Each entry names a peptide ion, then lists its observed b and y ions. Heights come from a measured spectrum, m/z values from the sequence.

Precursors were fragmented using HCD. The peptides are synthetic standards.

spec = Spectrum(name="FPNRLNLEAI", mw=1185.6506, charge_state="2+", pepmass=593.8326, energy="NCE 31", ions=[(132.102, 832, "y1"), (203.139, 599, "y2"), (371.703, 198, "b6^2+"), (428.245, 128, "b7^2+"), (492.767, 246, "b8^2+"), (520.298, 91, "y9^2+"), (528.285, 128, "b9^2+"), (628.357, 193, "b5"), (742.399, 408, "b6"), (942.537, 204, "y8"), (984.526, 1000, "b8"), (1039.589, 159, "y9"), (1055.563, 384, "b9")])

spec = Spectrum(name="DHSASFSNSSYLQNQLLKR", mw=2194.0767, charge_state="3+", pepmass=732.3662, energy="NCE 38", ions=[(175.119, 351, "y1"), (253.093, 1000, "b2"), (303.214, 169, "y2"), (340.125, 242, "b3"), (411.162, 116, "b4"), (416.298, 196, "y3"), (423.672, 9, "b8^2+"), (467.188, 10, "b9^2+"), (498.194, 148, "b5"), (506.817, 55, "y8^2+"), (529.382, 156, "y4"), (645.263, 113, "b6"), (657.441, 135, "y5"), (732.295, 83, "b7"), (771.484, 463, "y6"), (846.338, 70, "b8"), (899.542, 495, "y7"), (933.370, 39, "b9"), (1012.626, 340, "y8"), (1020.402, 66, "b10"), (1175.690, 154, "y9"), (1183.465, 30, "b11"), (1262.722, 88, "y10"), (1349.754, 52, "y11"), (1463.797, 14, "y12")])

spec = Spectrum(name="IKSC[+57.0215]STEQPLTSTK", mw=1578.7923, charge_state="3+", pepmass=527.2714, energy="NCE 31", ions=[(147.113, 56, "y1"), (242.186, 56, "b2"), (248.160, 40, "y2"), (323.692, 282, "y6^2+"), (329.218, 12, "b3"), (335.193, 99, "y3"), (403.689, 44, "b7^2+"), (436.240, 220, "y4"), (467.719, 11, "b8^2+"), (489.249, 16, "b4"), (516.245, 12, "b9^2+"), (549.324, 121, "y5"), (576.281, 31, "b5"), (646.377, 1000, "y6"), (677.329, 94, "b6"), (733.861, 30, "y13^2+"), (774.436, 55, "y7"), (806.371, 163, "b7"), (903.478, 31, "y8"), (934.430, 82, "b8")])

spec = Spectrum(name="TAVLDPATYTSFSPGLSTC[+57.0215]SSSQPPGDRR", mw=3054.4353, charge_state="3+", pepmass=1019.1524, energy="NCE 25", ions=[(173.092, 313, "b2"), (175.119, 50, "y1"), (272.160, 357, "b3"), (331.220, 122, "y2"), (349.191, 22, "y6^2+"), (385.245, 59, "b4"), (717.823, 18, "y13^2+"), (769.409, 37, "b8"), (851.402, 84, "y16^2+"), (894.918, 64, "y17^2+"), (912.465, 17, "y8"), (968.453, 80, "y18^2+"), (999.497, 28, "y9"), (1011.969, 109, "y19^2+"), (1062.492, 153, "y20^2+"), (1144.024, 151, "y21^2+"), (1194.548, 122, "y22^2+"), (1230.066, 63, "y23^2+"), (1278.593, 1000, "y24^2+"), (1336.106, 290, "y25^2+"), (1392.648, 154, "y26^2+"), (1442.182, 46, "y27^2+")])

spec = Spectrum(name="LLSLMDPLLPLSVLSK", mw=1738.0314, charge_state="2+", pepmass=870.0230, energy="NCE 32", ions=[(147.113, 46, "y1"), (227.175, 404, "b2"), (234.145, 84, "y2"), (314.207, 426, "b3"), (347.229, 126, "y3"), (427.292, 30, "b4"), (446.297, 52, "y4"), (533.329, 130, "y5"), (533.847, 55, "y10^2+"), (558.332, 25, "b5"), (646.413, 15, "y6"), (673.359, 46, "b6"), (743.466, 1000, "y7"), (770.412, 64, "b7"), (856.550, 161, "y8"), (883.496, 38, "b8"), (969.634, 52, "y9"), (1066.687, 748, "y10"), (1181.714, 313, "y11"), (1312.755, 152, "y12"), (1512.871, 45, "y14")])

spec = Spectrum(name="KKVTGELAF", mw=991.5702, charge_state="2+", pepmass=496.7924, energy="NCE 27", ions=[(166.086, 1000, "y1"), (237.123, 555, "y2"), (257.197, 47, "b2"), (322.192, 29, "b6^2+"), (350.207, 32, "y3"), (356.266, 80, "b3"), (378.734, 216, "b7^2+"), (414.253, 459, "b8^2+"), (457.313, 74, "b4"), (637.319, 13, "y6"), (643.377, 237, "b6"), (756.461, 697, "b7"), (827.499, 958, "b8"), (864.483, 56, "y8")])

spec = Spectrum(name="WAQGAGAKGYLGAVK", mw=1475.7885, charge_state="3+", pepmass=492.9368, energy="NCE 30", ions=[(147.113, 262, "y1"), (246.181, 129, "y2"), (258.124, 168, "b2"), (317.218, 33, "y3"), (374.240, 117, "y4"), (386.182, 13, "b3"), (418.255, 68, "y8^2+"), (453.774, 13, "y9^2+"), (482.285, 88, "y10^2+"), (487.324, 58, "y5"), (517.803, 100, "y11^2+"), (546.314, 520, "y12^2+"), (610.343, 377, "y13^2+"), (645.862, 1000, "y14^2+"), (650.387, 61, "y6"), (665.849, 9, "b14^2+"), (707.409, 391, "y7"), (835.504, 110, "y8"), (906.541, 30, "y9"), (963.562, 90, "y10"), (1034.599, 13, "y11"), (1091.621, 126, "y12")])

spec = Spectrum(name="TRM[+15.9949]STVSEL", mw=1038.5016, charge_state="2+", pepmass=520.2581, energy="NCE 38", ions=[(132.102, 1000, "y1"), (258.156, 136, "b2"), (261.145, 68, "y2"), (297.139, 48, "b5^2+"), (348.177, 55, "y3"), (390.189, 39, "b7^2+"), (405.191, 131, "b3"), (492.223, 125, "b4"), (593.271, 764, "b5"), (692.340, 591, "b6"), (779.372, 387, "b7"), (908.414, 336, "b8")])

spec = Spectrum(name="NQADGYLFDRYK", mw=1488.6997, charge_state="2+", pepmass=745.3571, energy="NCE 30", ions=[(147.113, 54, "y1"), (243.109, 1000, "b2"), (310.176, 62, "y2"), (314.146, 304, "b3"), (429.173, 186, "b4"), (466.277, 281, "y3"), (486.194, 16, "b5"), (531.274, 124, "y8^2+"), (581.304, 143, "y4"), (588.788, 57, "y9^2+"), (624.306, 194, "y10^2+"), (649.258, 71, "b6"), (672.304, 12, "b11^2+"), (688.336, 163, "y11^2+"), (728.373, 563, "y5"), (762.342, 39, "b7"), (841.457, 427, "y6"), (1004.520, 155, "y7"), (1024.437, 13, "b9"), (1061.542, 768, "y8"), (1176.568, 617, "y9"), (1180.538, 35, "b10"), (1247.605, 863, "y10"), (1343.601, 34, "b11")])

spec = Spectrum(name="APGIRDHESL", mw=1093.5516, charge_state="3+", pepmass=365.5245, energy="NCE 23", ions=[(110.071, 8, "Imm-H"), (132.102, 86, "y1"), (169.097, 40, "b2"), (219.134, 100, "y2"), (348.177, 17, "y3"), (374.198, 26, "b7^2+"), (435.227, 4, "y7^2+"), (438.720, 55, "b8^2+"), (463.738, 386, "y8^2+"), (482.236, 81, "b9^2+"), (485.235, 19, "y4"), (512.265, 1000, "y9^2+"), (747.390, 9, "b7"), (756.363, 9, "y6"), (869.448, 8, "y7"), (926.469, 22, "y8")])

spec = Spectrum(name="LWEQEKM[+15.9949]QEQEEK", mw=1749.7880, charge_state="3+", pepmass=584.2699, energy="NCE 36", ions=[(147.113, 980, "y1"), (276.155, 1000, "y2"), (300.171, 916, "b2"), (405.198, 343, "y3"), (429.213, 63, "b3"), (533.248, 744, "y8^2+"), (533.257, 744, "y4"), (557.272, 96, "b4"), (597.769, 127, "y9^2+"), (661.798, 97, "y10^2+"), (662.299, 793, "y5"), (686.314, 121, "b5"), (726.320, 675, "y11^2+"), (790.358, 829, "y6"), (819.359, 576, "y12^2+"), (937.393, 656, "y7"), (1065.488, 267, "y8"), (1194.531, 115, "y9")])

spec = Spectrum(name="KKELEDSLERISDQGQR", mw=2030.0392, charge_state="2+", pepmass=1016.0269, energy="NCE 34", ions=[(175.119, 217, "y1"), (257.197, 40, "b2"), (303.178, 30, "y2"), (360.199, 33, "y3"), (386.240, 40, "b3"), (488.258, 1000, "y4"), (499.324, 35, "b4"), (628.366, 66, "b5"), (644.834, 471, "y11^2+"), (690.317, 66, "y6"), (702.347, 185, "y12^2+"), (743.393, 170, "b6"), (803.401, 80, "y7"), (823.411, 274, "y14^2+"), (887.932, 43, "y15^2+"), (951.979, 53, "y16^2+"), (959.502, 48, "y8"), (1072.552, 50, "b9"), (1288.660, 60, "y11"), (1543.796, 122, "b13")])

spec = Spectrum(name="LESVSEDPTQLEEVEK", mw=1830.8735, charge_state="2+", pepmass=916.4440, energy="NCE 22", ions=[(147.113, 94, "y1"), (243.134, 311, "b2"), (276.155, 193, "y2"), (330.166, 333, "b3"), (375.224, 132, "y3"), (429.234, 236, "b4"), (504.266, 188, "y4"), (516.266, 124, "b5"), (536.780, 22, "y9^2+"), (594.293, 17, "y10^2+"), (633.309, 185, "y5"), (645.309, 156, "b6"), (658.814, 10, "y11^2+"), (702.330, 145, "y12^2+"), (746.393, 207, "y6"), (751.865, 134, "y13^2+"), (760.336, 553, "b7"), (795.381, 578, "y14^2+"), (859.902, 70, "y15^2+"), (874.452, 78, "y7"), (958.436, 32, "b9"), (975.499, 53, "y8"), (1072.552, 1000, "y9"), (1086.495, 61, "b10"), (1187.579, 678, "y10"), (1199.579, 52, "b11"), (1316.622, 300, "y11"), (1328.622, 51, "b12"), (1403.654, 845, "y12"), (1457.664, 39, "b13"), (1502.722, 79, "y13"), (1556.733, 48, "b14"), (1589.754, 149, "y14"), (1685.775, 32, "b15")])

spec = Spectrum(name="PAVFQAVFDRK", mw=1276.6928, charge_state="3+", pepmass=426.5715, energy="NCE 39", ions=[(147.113, 49, "y1"), (152.111, 28, "y2^2+"), (169.097, 773, "b2"), (209.624, 5, "y3^2+"), (268.166, 833, "b3"), (283.158, 84, "y4^2+"), (303.214, 439, "y2"), (332.692, 23, "y5^2+"), (415.234, 343, "b4"), (418.241, 249, "y3"), (543.293, 147, "b5"), (565.309, 1000, "y4"), (614.330, 68, "b6"), (664.378, 287, "y5"), (735.415, 260, "y6"), (863.473, 57, "y7"), (975.493, 17, "b9"), (1010.542, 39, "y8")])